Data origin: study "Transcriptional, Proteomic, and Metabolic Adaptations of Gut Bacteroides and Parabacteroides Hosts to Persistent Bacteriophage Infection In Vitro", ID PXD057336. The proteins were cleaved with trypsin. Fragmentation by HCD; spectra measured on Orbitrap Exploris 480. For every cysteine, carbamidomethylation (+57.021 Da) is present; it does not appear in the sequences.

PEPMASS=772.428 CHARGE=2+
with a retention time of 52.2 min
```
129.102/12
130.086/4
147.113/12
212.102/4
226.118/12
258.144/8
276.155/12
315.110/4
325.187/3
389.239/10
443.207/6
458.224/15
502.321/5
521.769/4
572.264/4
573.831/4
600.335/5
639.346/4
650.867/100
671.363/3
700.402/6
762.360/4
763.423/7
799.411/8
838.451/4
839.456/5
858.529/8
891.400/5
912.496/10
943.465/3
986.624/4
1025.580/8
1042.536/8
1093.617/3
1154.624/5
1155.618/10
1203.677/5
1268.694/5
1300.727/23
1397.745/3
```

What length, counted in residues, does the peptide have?
15 residues long.

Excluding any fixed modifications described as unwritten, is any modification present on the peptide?
No modifications to list.

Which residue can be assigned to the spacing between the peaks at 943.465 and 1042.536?
The spacing of 99.071 matches valine (V), whose residue mass is 99.068.

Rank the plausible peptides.
GSVPGCKGSIVIIEK, 0.99

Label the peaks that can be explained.
129.102 is y1-H2O, 130.086 is y1-NH3, 147.113 is y1, 226.118 is b3-H2O, 258.144 is y2-H2O, 276.155 is y2, 315.110 is internal-PGC, 389.239 is y3, 443.207 is internal-PGCK, 502.321 is y4, 521.769 is b11 2+, 573.831 is y10 2+, 650.867 is y12 2+, 700.402 is y13 2+, 763.423 is precursor-H2O 2+, 858.529 is y8, 943.465 is b10, 986.624 is y9, 1042.536 is b11, 1155.618 is b12, 1203.677 is y11, 1268.694 is b13, 1300.727 is y12, 1397.745 is b14

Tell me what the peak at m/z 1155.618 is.
The identity of the m/z 1155.618 peak is b12: the first 12 residues (GSVPGCKGSIVI), charge 1+.

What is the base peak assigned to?
The peak at m/z 650.867 is y12 2+: the last 12 residues (PGCKGSIVIIEK), charge 2+.

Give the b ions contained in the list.
b10, b11, b12, b13 and b14.